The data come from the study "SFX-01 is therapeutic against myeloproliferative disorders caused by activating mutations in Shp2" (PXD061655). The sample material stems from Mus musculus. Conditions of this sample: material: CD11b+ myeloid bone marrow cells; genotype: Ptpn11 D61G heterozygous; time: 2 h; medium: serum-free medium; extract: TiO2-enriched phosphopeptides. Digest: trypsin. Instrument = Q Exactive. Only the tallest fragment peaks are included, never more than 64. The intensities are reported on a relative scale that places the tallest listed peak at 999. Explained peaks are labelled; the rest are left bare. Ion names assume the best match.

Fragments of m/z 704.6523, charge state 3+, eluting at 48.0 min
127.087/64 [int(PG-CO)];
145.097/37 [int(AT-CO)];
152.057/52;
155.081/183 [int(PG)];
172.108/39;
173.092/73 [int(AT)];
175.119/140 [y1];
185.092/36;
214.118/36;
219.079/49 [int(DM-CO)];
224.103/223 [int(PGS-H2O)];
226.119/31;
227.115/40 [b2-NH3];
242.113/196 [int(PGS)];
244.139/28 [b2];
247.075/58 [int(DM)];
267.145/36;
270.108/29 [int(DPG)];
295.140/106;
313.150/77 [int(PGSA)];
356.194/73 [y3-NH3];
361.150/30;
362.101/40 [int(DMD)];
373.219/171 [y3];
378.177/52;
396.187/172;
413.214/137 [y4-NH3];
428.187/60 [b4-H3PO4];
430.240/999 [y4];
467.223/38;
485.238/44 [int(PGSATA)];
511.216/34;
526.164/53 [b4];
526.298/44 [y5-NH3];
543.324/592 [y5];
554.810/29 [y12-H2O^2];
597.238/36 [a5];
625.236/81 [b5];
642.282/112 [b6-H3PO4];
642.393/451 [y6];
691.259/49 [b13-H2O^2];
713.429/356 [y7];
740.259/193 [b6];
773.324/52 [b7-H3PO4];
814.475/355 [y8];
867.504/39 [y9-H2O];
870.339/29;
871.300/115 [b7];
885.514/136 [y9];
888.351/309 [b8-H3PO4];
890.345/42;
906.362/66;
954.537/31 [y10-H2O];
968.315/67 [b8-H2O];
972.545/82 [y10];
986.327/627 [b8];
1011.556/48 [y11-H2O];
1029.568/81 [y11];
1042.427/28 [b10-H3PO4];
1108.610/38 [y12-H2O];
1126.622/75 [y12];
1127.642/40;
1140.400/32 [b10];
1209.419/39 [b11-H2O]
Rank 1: SRS[Phospho]DVDMDPGSATAVLGPTR, highly likely
Chemical formula: C82H139N26O35PS | Monoisotopic mass: 2110.9354 Da | Mass error: -0.2 ppm | Order not shown by the fragments: S1-R2, S3-D4, P18-T19